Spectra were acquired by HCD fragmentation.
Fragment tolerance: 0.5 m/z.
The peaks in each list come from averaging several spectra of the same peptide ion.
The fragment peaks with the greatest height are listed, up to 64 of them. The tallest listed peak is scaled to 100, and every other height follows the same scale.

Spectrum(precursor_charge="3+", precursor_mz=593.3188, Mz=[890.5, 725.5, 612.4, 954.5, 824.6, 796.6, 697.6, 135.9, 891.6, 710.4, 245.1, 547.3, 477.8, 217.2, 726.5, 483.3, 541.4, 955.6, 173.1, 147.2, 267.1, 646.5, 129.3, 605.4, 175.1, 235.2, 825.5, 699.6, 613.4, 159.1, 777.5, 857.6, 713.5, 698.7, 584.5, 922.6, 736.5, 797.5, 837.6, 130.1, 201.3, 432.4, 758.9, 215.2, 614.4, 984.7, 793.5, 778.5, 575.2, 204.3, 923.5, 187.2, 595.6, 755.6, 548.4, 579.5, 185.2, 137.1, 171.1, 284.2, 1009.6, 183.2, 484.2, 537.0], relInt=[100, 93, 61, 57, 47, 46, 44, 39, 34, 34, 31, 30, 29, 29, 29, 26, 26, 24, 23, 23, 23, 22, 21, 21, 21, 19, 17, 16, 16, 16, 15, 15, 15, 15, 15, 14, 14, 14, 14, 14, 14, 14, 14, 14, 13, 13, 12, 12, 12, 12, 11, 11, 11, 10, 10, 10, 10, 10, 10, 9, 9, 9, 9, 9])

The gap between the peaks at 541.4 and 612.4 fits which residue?
The gap equals 71.0 and corresponds to alanine (A), which has a residue mass of 71.0.

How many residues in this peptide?
Peptide length = 16 residues.

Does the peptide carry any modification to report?
Yes. Present: oxidation on M13.

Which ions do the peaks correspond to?
175.1 = y1, 547.3 = y5, 710.4 = y6, 857.6 = y7, 954.5 = y8, 477.8 = y8++, 541.4 = b5, 612.4 = b6, 725.5 = b7, 824.6 = b8, 215.2 = y2-NH3, 793.5 = b15-H2O++, 548.4 = y5 isotope, 613.4 = b6 isotope, 726.5 = b7 isotope, 825.5 = b8 isotope, 955.6 = y8 isotope

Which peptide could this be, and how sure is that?
RALAEALVPFYPM(ox)AGR - 0.99

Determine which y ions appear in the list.
y1, y5, y6, y7 and y8.

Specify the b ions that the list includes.
b5, b6, b7 and b8.

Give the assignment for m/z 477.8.
For m/z 477.8, the assignment is y8++: the last 8 residues (PFYPMAGR), charge 2+.